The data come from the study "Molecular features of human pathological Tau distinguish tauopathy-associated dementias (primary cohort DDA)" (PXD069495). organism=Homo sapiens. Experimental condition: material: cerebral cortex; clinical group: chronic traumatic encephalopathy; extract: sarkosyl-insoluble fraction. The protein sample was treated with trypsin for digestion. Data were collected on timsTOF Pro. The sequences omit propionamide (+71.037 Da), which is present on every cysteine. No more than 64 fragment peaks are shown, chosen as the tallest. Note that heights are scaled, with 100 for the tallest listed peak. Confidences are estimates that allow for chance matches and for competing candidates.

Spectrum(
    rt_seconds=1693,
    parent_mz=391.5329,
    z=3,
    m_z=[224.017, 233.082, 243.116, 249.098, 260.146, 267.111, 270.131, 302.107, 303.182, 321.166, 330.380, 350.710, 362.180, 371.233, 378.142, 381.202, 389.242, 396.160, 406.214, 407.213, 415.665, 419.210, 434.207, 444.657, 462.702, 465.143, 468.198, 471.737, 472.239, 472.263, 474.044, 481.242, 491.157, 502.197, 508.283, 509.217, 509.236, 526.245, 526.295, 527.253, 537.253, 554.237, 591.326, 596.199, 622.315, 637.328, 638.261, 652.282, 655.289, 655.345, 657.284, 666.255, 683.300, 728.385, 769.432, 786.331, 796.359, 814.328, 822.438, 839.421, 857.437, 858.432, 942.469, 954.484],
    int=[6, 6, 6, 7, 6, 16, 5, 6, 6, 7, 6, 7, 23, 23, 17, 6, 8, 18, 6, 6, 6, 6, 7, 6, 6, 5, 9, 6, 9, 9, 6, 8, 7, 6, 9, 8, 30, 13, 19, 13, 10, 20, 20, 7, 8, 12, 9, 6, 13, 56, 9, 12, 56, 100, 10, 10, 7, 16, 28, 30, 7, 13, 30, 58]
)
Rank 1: VMCIEHEIK, 99%
Formula: C50H85N13O15S2 | Theoretical neutral mass: 1171.5730 Da | Error: +3.3 ppm | Taxon: Homo sapiens | Neutral mass: 1171.577 Da | Stretches of unproven order: C3-I4, E7-K9
What each peak is: 389.242 is y3, 526.295 is y4, 655.345 is y5, 942.469 is y7, 471.737 is y7^2, 537.253 is y8^2, 371.233 is y3-H2O, 508.283 is y4-H2O, 637.328 is y5-H2O